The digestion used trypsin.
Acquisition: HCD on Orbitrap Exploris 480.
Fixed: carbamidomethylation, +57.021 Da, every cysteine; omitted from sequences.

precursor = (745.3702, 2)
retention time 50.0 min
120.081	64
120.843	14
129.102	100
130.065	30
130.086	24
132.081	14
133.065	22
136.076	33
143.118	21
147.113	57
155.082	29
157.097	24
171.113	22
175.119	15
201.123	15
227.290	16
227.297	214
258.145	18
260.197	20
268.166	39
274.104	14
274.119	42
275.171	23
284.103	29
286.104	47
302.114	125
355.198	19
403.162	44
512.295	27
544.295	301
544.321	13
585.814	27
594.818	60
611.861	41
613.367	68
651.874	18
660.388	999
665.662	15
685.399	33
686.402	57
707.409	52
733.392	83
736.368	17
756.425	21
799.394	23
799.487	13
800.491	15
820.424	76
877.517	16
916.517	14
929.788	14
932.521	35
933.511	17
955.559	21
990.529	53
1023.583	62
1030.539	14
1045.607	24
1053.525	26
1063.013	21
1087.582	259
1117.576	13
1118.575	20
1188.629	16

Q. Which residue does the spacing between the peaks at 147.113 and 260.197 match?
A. Between the peaks lies a gap of 113.084, matching leucine or isoleucine (L/I), for which the residue mass is 113.084.

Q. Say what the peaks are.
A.
147.113 → y1
260.197 → y2
733.392 → y6
820.424 → y7
933.511 → y8
990.529 → y9
1087.582 → y10
544.295 → y10++
1188.629 → y11
594.818 → y11++
302.114 → b2
403.162 → b3
129.102 → y1-H2O
130.086 → y1-NH3
756.425 → y7-CH4SO
1023.583 → y10-CH4SO
512.295 → y10-CH4SO++
585.814 → y11-H2O++
284.103 → b2-H2O
274.119 → a2
736.368 → p-H2O++
258.145 → internal GLS
268.166 → internal PGL
355.198 → internal PGLS

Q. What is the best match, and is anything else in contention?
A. DWTPGLSPM(ox)QTLK (confidence 99%)

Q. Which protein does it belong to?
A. HLA class II histocompatibility antigen, DM beta chain (HLA-DMB, P28068), residues 206 to 218.

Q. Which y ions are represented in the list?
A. y1, y2, y6, y7, y8, y9, y10 and y11.

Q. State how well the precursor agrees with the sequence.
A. Taking 745.3714 as the calculated m/z, the error equals -1.6 ppm.